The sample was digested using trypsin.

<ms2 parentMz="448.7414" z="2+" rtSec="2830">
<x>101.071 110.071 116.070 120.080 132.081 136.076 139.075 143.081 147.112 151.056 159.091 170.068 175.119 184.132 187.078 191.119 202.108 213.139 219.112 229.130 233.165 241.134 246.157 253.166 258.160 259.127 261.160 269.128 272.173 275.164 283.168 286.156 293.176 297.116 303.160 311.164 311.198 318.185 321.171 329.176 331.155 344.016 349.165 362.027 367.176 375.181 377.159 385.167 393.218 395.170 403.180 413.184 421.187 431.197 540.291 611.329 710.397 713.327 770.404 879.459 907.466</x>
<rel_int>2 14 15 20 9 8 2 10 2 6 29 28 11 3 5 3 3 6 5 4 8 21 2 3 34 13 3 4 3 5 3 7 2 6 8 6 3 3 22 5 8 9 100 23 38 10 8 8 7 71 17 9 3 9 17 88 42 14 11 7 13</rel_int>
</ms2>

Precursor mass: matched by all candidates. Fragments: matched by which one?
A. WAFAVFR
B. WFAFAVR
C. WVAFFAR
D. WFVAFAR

Which one? C, WVAFFAR.

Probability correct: 99%
Assigned peaks: 611.329: y5, 710.397: y6, 258.160: a2, 159.091: imm(W), 120.080: imm(F), 540.291: y4, 175.119: y1, 393.218: y3, 286.156: b2, 229.130: y2-NH3, 246.157: y2